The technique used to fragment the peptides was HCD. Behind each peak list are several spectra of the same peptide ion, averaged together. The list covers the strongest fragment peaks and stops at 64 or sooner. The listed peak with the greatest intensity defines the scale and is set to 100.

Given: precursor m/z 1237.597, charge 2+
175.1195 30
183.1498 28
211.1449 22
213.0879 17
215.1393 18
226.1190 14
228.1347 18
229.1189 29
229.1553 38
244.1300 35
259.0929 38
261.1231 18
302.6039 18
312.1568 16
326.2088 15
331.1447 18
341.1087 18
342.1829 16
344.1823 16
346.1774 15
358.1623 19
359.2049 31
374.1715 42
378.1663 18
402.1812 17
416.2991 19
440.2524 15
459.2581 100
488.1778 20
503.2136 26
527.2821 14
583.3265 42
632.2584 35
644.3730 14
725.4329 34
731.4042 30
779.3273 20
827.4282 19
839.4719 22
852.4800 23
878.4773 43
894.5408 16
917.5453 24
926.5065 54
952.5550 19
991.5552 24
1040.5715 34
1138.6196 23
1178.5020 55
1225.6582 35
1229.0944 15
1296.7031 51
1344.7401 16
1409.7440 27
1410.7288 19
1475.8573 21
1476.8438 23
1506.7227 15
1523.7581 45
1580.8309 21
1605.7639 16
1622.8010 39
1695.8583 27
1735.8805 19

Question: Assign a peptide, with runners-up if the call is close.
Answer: Q(pyro)YVEEFDGNIASFIFSGKPGTGK, 0.99

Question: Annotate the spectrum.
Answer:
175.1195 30 ?
183.1498 28 ?
211.1449 22 ?
213.0879 17 ?
215.1393 18 ?
226.1190 14 ?
228.1347 18 ?
229.1189 29 ?
229.1553 38 ?
244.1300 35 ?
259.0929 38 ?
261.1231 18 ?
302.6039 18 ?
312.1568 16 ?
326.2088 15 ?
331.1447 18 ?
341.1087 18 ?
342.1829 16 ?
344.1823 16 ?
346.1774 15 a_3
358.1623 19 internal VEE
359.2049 31 ?
374.1715 42 b_3
378.1663 18 ?
402.1812 17 ?
416.2991 19 ?
440.2524 15 ?
459.2581 100 y_5
488.1778 20 ?
503.2136 26 b_4
527.2821 14 ?
583.3265 42 ?
632.2584 35 b_5
644.3730 14 y_7
725.4329 34 ?
731.4042 30 y_8
779.3273 20 b_6
827.4282 19 ?
839.4719 22 ?
852.4800 23 ?
878.4773 43 y_9
894.5408 16 ?
917.5453 24 ?
926.5065 54 ?
952.5550 19 ?
991.5552 24 y_10
1040.5715 34 ?
1138.6196 23 y_11
1178.5020 55 b_10
1225.6582 35 y_12
1229.0944 15 prec-NH3^2+
1296.7031 51 y_13
1344.7401 16 ?
1409.7440 27 ?
1410.7288 19 ?
1475.8573 21 ?
1476.8438 23 ?
1506.7227 15 ?
1523.7581 45 ?
1580.8309 21 y_16
1605.7639 16 ?
1622.8010 39 ?
1695.8583 27 y_17
1735.8805 19 ?

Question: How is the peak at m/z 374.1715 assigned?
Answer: m/z 374.1715 corresponds to b_3, i.e. the first 3 residues (QYV), charge 1+.

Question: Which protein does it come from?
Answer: Replicative helicase loader DnaC (dnaC, P0AEF0), residues 90 to 112.

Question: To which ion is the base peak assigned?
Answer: The signal at m/z 459.2581 corresponds to y_5, namely the last 5 residues (PGTGK), charge 1+.